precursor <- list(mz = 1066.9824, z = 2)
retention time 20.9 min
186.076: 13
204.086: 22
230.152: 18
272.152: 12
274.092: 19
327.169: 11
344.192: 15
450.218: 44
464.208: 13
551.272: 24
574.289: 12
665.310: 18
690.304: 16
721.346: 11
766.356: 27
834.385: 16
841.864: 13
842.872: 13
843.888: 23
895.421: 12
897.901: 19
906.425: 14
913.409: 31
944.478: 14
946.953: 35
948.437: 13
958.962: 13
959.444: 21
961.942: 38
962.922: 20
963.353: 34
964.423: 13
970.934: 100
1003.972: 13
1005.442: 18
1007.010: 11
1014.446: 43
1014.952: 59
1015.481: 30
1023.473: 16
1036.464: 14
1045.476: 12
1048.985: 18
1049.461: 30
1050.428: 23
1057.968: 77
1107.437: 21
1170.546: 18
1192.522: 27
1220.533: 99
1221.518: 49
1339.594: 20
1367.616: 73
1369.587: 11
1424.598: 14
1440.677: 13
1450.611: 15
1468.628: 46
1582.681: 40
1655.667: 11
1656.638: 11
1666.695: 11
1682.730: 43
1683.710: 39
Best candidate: SETESRGSESGIFTNTKESS
Confidence: 99%
Could also be: none in contention
Mass error: -0.1 ppm
Cleavages seen: 16 of 19
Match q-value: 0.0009
Taxon: Homo sapiens
Order not shown by the fragments: T3-E4, S5-R6, G7-S8
Annotated peaks:
186.076: 13 ?
204.086: 22 ?
230.152: 18 int(TK)
272.152: 12 ?
274.092: 19 ?
327.169: 11 ?
344.192: 15 int(NTK)
450.218: 44 y4
464.208: 13 int(FTNT)
551.272: 24 y5
574.289: 12 ?
665.310: 18 y6
690.304: 16 b6
721.346: 11 ?
766.356: 27 y7
834.385: 16 b8
841.864: 13 ?
842.872: 13 ?
843.888: 23 y16(2+)
895.421: 12 y8-H2O
897.901: 19 b17-NH3(2+)
906.425: 14 b17(2+)
913.409: 31 y8
944.478: 14 ?
946.953: 35 ?
948.437: 13 ?
958.962: 13 y18(2+)
959.444: 21 ?
961.942: 38 b18-H2O(2+)
962.922: 20 ?
963.353: 34 ?
964.423: 13 ?
970.934: 100 b18(2+)
1003.972: 13 ?
1005.442: 18 b19-H2O(2+)
1007.010: 11 ?
1014.446: 43 b19(2+)
1014.952: 59 y19-NH3(2+)
1015.481: 30 ?
1023.473: 16 y19(2+)
1036.464: 14 ?
1045.476: 12 ?
1048.985: 18 ?
1049.461: 30 ?
1050.428: 23 b10
1057.968: 77 precursor-H2O(2+)
1107.437: 21 b11
1170.546: 18 y11
1192.522: 27 ?
1220.533: 99 b12
1221.518: 49 b12 13C
1339.594: 20 a13
1367.616: 73 b13
1369.587: 11 y13-NH3
1424.598: 14 ?
1440.677: 13 ?
1450.611: 15 b14-H2O
1468.628: 46 b14
1582.681: 40 b15
1655.667: 11 ?
1656.638: 11 ?
1666.695: 11 b16-NH3
1682.730: 43 ?
1683.710: 39 b16

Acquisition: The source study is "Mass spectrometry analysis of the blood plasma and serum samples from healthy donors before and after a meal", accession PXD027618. The origin of the sample is Homo sapiens. Experimental condition: material: blood serum; clinical group: healthy; extract: endogenous peptides (below 10 kDa ultrafiltrate, C18 desalted). Sample preparation did not include digestion with a protease. Instrument: Q Exactive HF.